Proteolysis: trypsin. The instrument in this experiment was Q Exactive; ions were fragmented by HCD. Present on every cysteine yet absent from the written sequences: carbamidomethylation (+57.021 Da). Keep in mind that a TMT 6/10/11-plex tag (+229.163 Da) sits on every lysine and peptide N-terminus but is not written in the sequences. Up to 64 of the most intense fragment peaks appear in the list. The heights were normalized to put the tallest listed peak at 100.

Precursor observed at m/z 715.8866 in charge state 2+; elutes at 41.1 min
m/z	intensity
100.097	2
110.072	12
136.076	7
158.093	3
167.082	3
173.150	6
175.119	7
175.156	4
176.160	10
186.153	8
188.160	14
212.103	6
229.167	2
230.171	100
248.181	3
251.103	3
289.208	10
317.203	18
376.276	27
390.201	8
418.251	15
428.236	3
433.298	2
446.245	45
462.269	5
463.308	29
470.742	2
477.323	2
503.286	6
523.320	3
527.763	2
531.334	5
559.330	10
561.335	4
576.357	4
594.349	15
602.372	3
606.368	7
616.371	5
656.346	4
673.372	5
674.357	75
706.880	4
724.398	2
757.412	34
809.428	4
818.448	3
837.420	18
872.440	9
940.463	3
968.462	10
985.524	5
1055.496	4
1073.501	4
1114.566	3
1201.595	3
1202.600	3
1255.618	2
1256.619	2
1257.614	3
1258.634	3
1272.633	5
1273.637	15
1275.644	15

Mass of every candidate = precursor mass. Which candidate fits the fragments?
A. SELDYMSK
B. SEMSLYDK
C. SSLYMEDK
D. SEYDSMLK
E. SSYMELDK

Pick A, SELDYMSK.

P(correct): 0.99
Marked peaks:
376.28	y1 +K
463.31	y2 +S
594.35	y3 +M
757.41	y4 +Y
872.44	y5 +D
985.52	y6 +L
1114.57	y7 +E
317.20	b1 +S
446.25	b2 +E
559.33	b3 +L
674.36	b4 +D
837.42	b5 +Y
968.46	b6 +M
1055.50	b7 +S
428.24	b2-H2O
656.35	b4-H2O
289.21	a1
418.25	a2
531.33	a3
809.43	a5
940.46	a6
706.88	prec-H2O++
136.08	imm. Y
230.17	intact tag